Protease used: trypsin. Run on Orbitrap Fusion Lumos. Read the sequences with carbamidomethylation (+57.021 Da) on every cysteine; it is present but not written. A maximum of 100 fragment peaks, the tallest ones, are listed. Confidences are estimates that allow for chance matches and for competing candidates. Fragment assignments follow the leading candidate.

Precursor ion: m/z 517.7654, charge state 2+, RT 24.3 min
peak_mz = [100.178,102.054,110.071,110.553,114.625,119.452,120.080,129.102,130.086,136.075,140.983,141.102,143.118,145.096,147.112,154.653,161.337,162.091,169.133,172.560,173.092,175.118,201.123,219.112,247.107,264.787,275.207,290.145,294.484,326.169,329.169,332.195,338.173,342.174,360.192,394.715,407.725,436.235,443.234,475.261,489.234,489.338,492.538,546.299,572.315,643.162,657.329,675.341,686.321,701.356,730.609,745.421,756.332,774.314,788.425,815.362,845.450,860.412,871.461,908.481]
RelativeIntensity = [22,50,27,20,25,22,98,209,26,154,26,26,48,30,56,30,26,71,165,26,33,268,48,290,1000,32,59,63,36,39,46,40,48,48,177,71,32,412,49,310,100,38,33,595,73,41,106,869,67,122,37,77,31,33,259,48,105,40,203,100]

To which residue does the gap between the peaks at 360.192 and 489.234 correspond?
With a residue mass of 129.043, glutamate (E) matches the gap of 129.042.

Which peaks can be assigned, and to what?
247.107 b2, 675.341 y6, 546.299 y5, 475.261 y4, 219.112 a2, 175.118 y1, 788.425 y7, 360.192 b3, 657.329 y6-H2O, 845.450 y8, 489.234 b4, 120.080 Imm-F, 394.715 y7^2+, 162.091 a1, 290.145 y2, 102.054 Imm-E, 338.173 y6^2+, 329.169 y6-H2O^2+, 332.195 a3, 860.412 b8

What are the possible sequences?
- [Acetyl]-FGIEAGKDR (0.85)
- another sequence or form (0.15)

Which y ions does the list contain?
y1, y2, y4, y5, y6, y7 and y8.

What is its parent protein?
Transporter (Fjoh_5008, A5F9W0), residues 277 to 285.

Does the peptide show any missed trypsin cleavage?
It contains 1, located after K7.

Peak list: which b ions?
b2, b3, b4 and b8.